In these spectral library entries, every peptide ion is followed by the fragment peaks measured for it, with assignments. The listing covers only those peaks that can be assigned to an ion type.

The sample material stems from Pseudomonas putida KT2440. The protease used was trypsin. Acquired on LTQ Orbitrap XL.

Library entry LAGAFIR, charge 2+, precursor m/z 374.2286
86.10 , 1000 "imm(L/I)" | 120.08 , 21 "imm(F)" | 157.13 , 339 "a2" | 175.12 , 93 "y1" |
185.13 , 144 "b2" | 242.15 , 19 "b3" | 271.18 , 13 "y2-NH3" | 276.13 , 11 "int GAF" |
435.27 , 39 "y3" | 506.30 , 11 "y4" | 563.33 , 430 "y5" | 634.36 , 291 "y6"
Probability: 99%

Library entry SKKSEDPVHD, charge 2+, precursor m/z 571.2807
84.08 , 350 "imm(K-NH3)" | 110.07 , 699 "imm(H)" | 198.12 , 66 "b2-H2O" | 216.13 , 430 "b2" |
271.10 , 1000 "y2" | 334.19 , 28 "int PVH" | 463.72 , 169 "y8(2+)" | 467.23 , 446 "y4" |
504.76 , 174 "b9(2+)" | 675.33 , 176 "b6" | 798.33 , 366 "y7" | 871.45 , 355 "b8" |
926.42 , 388 "y8"
Probability: 90%